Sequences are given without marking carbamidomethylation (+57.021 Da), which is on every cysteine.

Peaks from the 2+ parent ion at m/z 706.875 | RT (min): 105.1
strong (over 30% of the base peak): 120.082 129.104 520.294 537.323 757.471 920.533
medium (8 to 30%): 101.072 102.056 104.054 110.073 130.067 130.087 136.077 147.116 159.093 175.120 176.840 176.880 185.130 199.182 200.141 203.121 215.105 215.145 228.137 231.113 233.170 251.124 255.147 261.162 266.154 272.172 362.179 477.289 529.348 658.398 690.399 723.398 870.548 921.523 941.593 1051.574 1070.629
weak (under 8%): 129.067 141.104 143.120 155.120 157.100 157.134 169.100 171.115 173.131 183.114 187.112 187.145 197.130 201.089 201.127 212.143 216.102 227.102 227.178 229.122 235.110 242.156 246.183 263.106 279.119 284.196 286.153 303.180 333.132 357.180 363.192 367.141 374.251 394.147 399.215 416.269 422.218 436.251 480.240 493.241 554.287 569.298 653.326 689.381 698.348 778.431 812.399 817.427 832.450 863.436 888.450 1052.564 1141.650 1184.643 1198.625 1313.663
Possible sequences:
* VDFMYVELIQR (very high)
Formula: C65H101N15O18S; Calculated monoisotopic mass: 1411.7170 Da; Share of listed intensity explained: 32%; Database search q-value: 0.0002; From protein: DNA-dependent protein kinase catalytic subunit (PRKDC, P78527); Observed mass: 1411.735 Da; Stretches of unproven order: none
Peak assignments:
| m/z | ion |
|---|---|
| 101.072 | Q immonium |
| 102.056 | E immonium |
| 104.054 | M immonium |
| 120.082 | F immonium |
| 136.077 | Y immonium |
| 175.120 | y1+ |
| 187.112 | a2+ |
| 215.105 | b2+ |
| 286.153 | y2-NH3+ |
| 303.180 | y2+ |
| 362.179 | b3+ |
| 394.147 | int. DFM |
| 416.269 | y3+ |
| 529.348 | y4+ |
| 658.398 | y5+ |
| 698.348 | p-NH3++ |
| 757.471 | y6+ |
| 920.533 | y7+ |
| 1051.574 | y8+ |
| 1198.625 | y9+ |
| 1313.663 | y10+ |

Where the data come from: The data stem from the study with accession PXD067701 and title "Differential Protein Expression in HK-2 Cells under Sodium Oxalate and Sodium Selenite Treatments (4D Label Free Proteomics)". In terms of species, the sample is from Homo sapiens. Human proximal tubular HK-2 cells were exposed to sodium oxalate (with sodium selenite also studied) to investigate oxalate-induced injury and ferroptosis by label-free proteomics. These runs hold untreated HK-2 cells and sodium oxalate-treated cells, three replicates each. Recorded for this sample: strain: HK-2; material: cells. The protein sample was treated with trypsin for digestion. The instrument in this experiment was Q Exactive; ions were fragmented by HCD.